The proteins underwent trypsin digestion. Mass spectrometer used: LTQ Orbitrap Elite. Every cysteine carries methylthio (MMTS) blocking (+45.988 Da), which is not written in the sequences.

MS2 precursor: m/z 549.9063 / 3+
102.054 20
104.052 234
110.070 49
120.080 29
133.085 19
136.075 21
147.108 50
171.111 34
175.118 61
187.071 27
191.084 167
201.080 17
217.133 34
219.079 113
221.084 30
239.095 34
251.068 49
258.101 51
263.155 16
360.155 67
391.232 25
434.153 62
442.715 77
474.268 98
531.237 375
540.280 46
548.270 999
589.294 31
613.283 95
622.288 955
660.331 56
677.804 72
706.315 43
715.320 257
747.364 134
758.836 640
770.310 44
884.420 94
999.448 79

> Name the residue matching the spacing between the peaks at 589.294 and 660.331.
Difference 71.037, in line with alanine (A) (residue mass 71.037).

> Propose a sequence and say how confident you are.
1. MSGEPFDHSADGLER: confident, 99%

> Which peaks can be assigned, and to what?
102.054 E immonium; 104.052 M immonium; 110.070 H immonium; 120.080 F immonium; 171.111 internal GL; 175.118 y1; 187.071 internal GE; 191.084 a2; 219.079 b2; 360.155 internal PFD; 442.715 y8++; 474.268 y4; 589.294 y5; 613.283 y11-H2O++; 622.288 y11++; 660.331 y6; 677.804 y12-H2O++; 706.315 y13-H2O++; 715.320 y13++; 747.364 y7; 758.836 y14++; 884.420 y8; 999.448 y9

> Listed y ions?
y1, y4, y5, y6, y7, y8, y9, y11, y13 and y14.

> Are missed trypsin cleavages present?
None present.

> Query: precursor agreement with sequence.
Theoretical m/z = 549.9071, thus error = -1.5 ppm.